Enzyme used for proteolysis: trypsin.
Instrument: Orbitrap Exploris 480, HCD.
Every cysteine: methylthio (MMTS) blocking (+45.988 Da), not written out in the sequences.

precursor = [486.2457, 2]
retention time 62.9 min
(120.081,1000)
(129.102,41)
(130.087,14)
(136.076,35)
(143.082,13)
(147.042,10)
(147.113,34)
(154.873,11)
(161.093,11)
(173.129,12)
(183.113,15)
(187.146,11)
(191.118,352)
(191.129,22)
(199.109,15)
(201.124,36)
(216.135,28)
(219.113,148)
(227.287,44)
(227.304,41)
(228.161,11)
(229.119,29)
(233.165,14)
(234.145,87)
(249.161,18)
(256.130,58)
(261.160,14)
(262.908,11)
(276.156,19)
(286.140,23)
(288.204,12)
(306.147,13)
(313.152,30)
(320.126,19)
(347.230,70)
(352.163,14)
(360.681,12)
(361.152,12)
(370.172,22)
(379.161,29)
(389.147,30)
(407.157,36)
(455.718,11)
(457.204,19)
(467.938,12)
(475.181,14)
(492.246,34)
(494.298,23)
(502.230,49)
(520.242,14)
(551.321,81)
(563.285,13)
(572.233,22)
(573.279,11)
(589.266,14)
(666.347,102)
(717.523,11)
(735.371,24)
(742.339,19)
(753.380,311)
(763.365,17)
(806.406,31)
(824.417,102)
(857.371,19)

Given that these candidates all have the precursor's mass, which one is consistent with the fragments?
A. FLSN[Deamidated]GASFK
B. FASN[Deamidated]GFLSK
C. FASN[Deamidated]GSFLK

Option B. Matches (b and y ions) = 4 for A, 10 for B and 8 for C.

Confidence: confident, 99%
Ion assignments:
| m/z | ion |
|---|---|
| 147.113 | y1 |
| 234.145 | y2 |
| 347.230 | y3 |
| 494.298 | y4 |
| 551.321 | y5 |
| 666.347 | y6 |
| 753.380 | y7 |
| 824.417 | y8 |
| 219.113 | b2 |
| 306.147 | b3 |
| 129.102 | y1-H2O |
| 130.087 | y1-NH3 |
| 216.135 | y2-H2O |
| 735.371 | y7-H2O |
| 806.406 | y8-H2O |
| 191.118 | a2 |
| 173.129 | int(LS-CO) |
| 183.113 | int(LS-H2O) |
| 201.124 | int(LS) |
| 233.165 | int(FL-CO) |
| 261.160 | int(FL) |
| 320.126 | int(N[Deamidated]GF) |
| 407.157 | int(SN[Deamidated]GF) |
| 120.081 | imm. F |